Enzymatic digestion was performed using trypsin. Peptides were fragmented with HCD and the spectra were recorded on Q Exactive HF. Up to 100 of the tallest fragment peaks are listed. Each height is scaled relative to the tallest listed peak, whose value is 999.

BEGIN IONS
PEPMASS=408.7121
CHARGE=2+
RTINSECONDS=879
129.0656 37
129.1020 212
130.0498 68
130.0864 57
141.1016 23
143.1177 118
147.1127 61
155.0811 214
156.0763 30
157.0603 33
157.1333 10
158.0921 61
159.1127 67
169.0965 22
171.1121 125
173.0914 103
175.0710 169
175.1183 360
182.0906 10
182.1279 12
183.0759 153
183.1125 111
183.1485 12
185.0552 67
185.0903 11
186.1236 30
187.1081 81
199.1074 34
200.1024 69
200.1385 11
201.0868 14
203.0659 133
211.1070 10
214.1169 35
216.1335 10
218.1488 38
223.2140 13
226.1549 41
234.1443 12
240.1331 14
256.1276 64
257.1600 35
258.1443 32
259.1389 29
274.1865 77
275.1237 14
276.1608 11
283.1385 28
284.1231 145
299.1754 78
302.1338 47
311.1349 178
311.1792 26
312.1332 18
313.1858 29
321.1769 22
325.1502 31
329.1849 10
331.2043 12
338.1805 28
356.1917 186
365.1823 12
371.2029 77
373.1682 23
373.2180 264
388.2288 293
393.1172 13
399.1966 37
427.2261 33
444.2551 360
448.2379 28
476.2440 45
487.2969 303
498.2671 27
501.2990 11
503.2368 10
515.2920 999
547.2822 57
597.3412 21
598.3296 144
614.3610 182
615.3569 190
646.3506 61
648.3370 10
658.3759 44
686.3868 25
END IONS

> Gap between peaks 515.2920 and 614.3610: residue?
They sit 99.0690 apart, and that matches valine (V) (residue mass 99.0684).

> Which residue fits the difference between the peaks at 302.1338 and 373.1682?
Gap: 71.0344 | Match: alanine (A) | Residue mass: 71.0371

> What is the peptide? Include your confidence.
DSVAAPTR
Estimated probability: 99%

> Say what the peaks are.
175.12: y1; 373.22: y3; 444.26: y4; 515.29: y5; 614.36: y6; 203.07: b2; 302.13: b3; 373.17: b4; 158.09: y1-NH3; 259.14: y2-NH3; 356.19: y3-NH3; 427.23: y4-NH3; 214.12: y4-NH3²⁺; 498.27: y5-NH3; 185.06: b2-H2O; 284.12: b3-H2O; 175.07: a2; 141.10: internal AP-CO; 143.12: internal VA-CO; 159.11: internal SV-CO; 169.10: internal AP; 171.11: internal VA; 187.11: internal SV; 199.11: internal PT; 240.13: internal AAP; 258.14: internal SVA

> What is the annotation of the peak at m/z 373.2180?
m/z 373.2180 is y3: the last 3 residues (PTR), charge 1+.